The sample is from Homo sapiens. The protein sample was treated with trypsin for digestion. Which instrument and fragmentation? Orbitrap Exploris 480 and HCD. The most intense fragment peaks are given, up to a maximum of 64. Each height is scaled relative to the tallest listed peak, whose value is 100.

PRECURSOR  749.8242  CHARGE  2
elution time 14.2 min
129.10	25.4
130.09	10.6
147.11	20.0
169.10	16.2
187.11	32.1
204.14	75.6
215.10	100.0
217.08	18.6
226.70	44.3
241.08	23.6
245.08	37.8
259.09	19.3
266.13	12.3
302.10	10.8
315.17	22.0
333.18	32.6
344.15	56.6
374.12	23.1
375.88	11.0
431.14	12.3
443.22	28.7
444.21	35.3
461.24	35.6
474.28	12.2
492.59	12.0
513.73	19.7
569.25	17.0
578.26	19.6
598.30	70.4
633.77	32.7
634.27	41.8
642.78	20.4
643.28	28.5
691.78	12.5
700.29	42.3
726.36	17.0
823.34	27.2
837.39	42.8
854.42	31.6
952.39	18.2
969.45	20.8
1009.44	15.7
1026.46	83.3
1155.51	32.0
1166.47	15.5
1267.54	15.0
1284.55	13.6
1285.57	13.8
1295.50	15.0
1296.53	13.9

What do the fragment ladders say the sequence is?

The 2+ precursor at m/z 749.8242 corresponds to a neutral mass of 1497.634 Da.

y ladder from the C-terminus, baseline water + proton = 19.018:
y1 147.11: +128.09 = K
y2 204.14: +57.03 = G
y3 333.18: +129.04 = E
y4 461.24: +128.06 = Q
y5 598.30: +137.06 = H
y6 726.36: +128.06 = Q
y7 854.42: +128.06 = Q
y8 969.45: +115.03 = D
y9 1026.46: +57.01 = G
y10 1155.51: +129.05 = E
y11 1284.55: +129.04 = E
MH+ minus the last y ion: 214.09 = a gap that may be D + V (this step gives no order)

The b ions, taken from the N-terminus, build up from a proton (1.007):
b2 215.10: +214.09 = a gap that may be D + V (this step gives no order)
b3 344.15: +129.05 = E
b ion 1166.47: +822.32 = a gap of unknown composition
Between the last b ion and the whole peptide (MH+ - H2O): 314.16 = a gap that may be K + W (this step gives no order)

Result: <gap 214.09>EEGDQQHQEGK, incomplete where a mass is shown.

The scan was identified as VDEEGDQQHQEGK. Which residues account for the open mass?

VD accounts for the 214.09 gap (calc. 214.095).
Total: 1497.633 Da calculated, 1497.634 Da from the precursor.

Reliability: firm
Matched peaks: {"147.11": "y1", "204.14": "y2", "333.18": "y3", "461.24": "y4", "598.30": "y5", "726.36": "y6", "854.42": "y7", "969.45": "y8", "1026.46": "y9", "1155.51": "y10", "578.26": "y10++", "1284.55": "y11", "642.78": "y11++", "700.29": "y12++", "215.10": "b2", "344.15": "b3", "1166.47": "b10", "129.10": "y1-H2O", "130.09": "y1-NH3", "315.17": "y3-H2O", "443.22": "y4-H2O", "444.21": "y4-NH3", "837.39": "y7-NH3", "1009.44": "y9-NH3", "569.25": "y10-H2O++", "633.77": "y11-H2O++", "691.78": "y12-NH3++", "187.11": "a2", "217.08": "DE-CO internal", "241.08": "EE-H2O internal", "245.08": "DE internal", "259.09": "EE internal", "266.13": "QH internal", "302.10": "EGD internal", "374.12": "DEE internal", "431.14": "DEEG internal", "634.27": "y11-H2O++ 13C", "643.28": "y11++ 13C"}